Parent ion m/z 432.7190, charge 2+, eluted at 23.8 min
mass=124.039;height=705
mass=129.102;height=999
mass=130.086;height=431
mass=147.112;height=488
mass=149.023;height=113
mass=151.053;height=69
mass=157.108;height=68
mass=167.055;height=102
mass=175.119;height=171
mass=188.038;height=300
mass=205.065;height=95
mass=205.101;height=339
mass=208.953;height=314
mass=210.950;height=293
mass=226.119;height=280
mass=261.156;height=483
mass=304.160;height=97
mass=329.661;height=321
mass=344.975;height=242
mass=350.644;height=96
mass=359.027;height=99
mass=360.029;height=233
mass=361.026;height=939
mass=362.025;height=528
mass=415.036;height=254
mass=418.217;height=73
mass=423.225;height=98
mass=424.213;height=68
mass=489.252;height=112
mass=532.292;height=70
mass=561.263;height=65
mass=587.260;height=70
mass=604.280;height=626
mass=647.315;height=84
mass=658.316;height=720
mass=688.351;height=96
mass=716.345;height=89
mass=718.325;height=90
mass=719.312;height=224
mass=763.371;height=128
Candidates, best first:
1. RFNADNK [0.99]
Mods: none | Elemental formula: C36H57N13O12 | Monoisotopic mass: 863.4250 Da | Intensity explained: 33% | Bond coverage: 5 of 6 | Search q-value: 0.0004 | From protein: Lymphocyte-specific helicase (Hells, Q60848) | Taxon: Mus musculus | Precursor neutral mass: 863.423 Da | Order not shown by the fragments: R1-F2
Peak identities:
y1-H2O 129.102
y1-NH3 130.086
y1 147.112
y2 261.156
b3 418.217
precursor-NH3(2+) 424.213
b4 489.252
y5 561.263
b5-NH3 587.260
b5 604.280
b6 718.325

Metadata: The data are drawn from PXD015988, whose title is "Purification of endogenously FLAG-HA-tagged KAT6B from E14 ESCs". Sample from Mus musculus. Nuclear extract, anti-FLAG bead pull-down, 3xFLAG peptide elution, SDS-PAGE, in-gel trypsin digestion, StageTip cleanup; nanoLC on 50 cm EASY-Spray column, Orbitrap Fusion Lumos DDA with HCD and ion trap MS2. Experimental condition: strain: E14 embryonic stem cells; material: nuclear extract; genotype: endogenous N-terminal FLAG-HA-tagged Kat6b; treatment: FLAG affinity purification, bait KAT6B; extract: anti-FLAG pull-down eluate, in-gel trypsin digest. Digestion: trypsin. The measurements used Orbitrap Fusion Lumos as the mass spectrometer and HCD for fragmentation.